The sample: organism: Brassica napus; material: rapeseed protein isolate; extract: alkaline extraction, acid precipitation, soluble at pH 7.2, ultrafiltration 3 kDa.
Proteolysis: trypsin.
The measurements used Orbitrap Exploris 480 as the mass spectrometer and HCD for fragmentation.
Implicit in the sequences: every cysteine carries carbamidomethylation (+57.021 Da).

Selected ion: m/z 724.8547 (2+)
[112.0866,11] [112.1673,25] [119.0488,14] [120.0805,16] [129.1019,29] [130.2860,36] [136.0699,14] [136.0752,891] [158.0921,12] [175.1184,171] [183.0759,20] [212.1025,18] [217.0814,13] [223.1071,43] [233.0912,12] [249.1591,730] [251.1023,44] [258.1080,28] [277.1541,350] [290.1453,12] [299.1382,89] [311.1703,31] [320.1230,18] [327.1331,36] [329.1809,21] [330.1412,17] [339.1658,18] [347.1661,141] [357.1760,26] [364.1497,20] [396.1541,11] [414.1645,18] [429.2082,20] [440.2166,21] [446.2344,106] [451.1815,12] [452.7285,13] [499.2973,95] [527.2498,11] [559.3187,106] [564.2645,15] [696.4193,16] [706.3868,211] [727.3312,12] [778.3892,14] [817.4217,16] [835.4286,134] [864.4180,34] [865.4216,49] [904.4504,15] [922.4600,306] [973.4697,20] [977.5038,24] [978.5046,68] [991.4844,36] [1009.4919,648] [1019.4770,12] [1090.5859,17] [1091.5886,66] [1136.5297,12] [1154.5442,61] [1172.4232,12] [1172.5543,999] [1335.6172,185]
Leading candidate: IYYSSEFLVGDR
Confidence in the match: 99%
Mods: none; Calculated mass: 1447.6983 Da; Mass error: -2.4 ppm; Cleavages seen: 11 of 11; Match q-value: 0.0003
Fragment ions: y1 175.1184 | y2 290.1453 | y3 347.1661 | y4 446.2344 | y5 559.3187 | y6 706.3868 | y7 835.4286 | y8 922.4600 | y9 1009.4919 | y10 1172.5543 | y11 1335.6172 | b2 277.1541 | b3 440.2166 | b4 527.2498 | y1-NH3 158.0921 | y3-NH3 330.1412 | y4-NH3 429.2082 | y7-H2O 817.4217 | y8-H2O 904.4504 | y8-H2O++ 452.7285 | y9-H2O 991.4844 | y10-H2O 1154.5442 | a2 249.1591 | int. SE 217.0814 | int. YS-CO 223.1071 | int. YS-H2O 233.0912 | int. YS 251.1023 | int. YY-CO 299.1382 | int. YY 327.1331 | int. SEF 364.1497 | int. YYS-H2O 396.1541 | int. YYS 414.1645 | int. SSEF 451.1815 | imm. R-NH3 112.0866 | imm. F 120.0805 | imm. Y 136.0752
Further peaks fit a co-eluting peptide: EAGVILSYDPNLR, charge 2, m/z 723.88; its peaks: b3 258.1080 | b4 357.1760 | y4 499.2973 | y7 864.4180 | y8 977.5038 | y9 1090.5859